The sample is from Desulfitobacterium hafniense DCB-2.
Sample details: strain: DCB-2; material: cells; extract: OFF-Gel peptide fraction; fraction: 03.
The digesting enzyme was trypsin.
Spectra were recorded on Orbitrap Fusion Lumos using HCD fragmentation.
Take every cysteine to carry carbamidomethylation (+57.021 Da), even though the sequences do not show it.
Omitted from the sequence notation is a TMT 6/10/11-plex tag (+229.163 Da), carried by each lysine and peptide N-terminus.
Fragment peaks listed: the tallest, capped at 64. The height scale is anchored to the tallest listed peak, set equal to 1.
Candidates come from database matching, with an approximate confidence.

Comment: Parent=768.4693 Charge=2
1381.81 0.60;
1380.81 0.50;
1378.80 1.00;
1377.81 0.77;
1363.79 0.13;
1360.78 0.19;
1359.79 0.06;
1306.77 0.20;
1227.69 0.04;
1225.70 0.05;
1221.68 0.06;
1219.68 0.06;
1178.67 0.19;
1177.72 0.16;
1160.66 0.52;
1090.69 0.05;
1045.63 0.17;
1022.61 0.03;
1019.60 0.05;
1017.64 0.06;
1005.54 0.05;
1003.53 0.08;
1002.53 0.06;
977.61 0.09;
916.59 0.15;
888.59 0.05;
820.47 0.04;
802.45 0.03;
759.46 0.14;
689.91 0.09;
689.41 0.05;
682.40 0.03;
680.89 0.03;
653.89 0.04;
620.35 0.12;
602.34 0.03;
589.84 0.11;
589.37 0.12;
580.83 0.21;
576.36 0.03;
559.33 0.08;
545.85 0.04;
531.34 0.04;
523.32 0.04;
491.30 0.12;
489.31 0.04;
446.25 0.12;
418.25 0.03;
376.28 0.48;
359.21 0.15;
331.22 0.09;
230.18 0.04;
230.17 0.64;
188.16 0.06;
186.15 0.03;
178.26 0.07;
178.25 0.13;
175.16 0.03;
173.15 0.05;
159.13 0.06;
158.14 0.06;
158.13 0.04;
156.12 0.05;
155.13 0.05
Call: ESLKEDK
Assignment confidence: very strong
Modifications: only the fixed ones | Formula: C59[13C]12H121N12[15N]3O21 | Precursor error: +4.3 ppm | Matched intensity: 42% | Cleavages seen: 6 of 6 | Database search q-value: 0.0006 | Protein: Multifunctional fusion protein (secD, B8FQU8) | Organism: Desulfitobacterium hafniense | Observed mass: 1534.924 Da | Order not fixed by the main ion series: none
Assignments:
230.17  tag ion
1160.66  b6
376.28  y1
580.83  b6^2
1045.63  b5
1177.72  y6
359.21  b1
916.59  b4
759.46  parent-H2O^2
446.25  b2
589.37  y6^2
620.35  y3
491.30  y2
331.22  a1
977.61  y4
559.33  b3
1017.64  a5
888.59  a4
1090.69  y5
489.31  y4^2
531.34  a3
545.85  y5^2
523.32  b5^2
602.34  y3-H2O
418.25  a2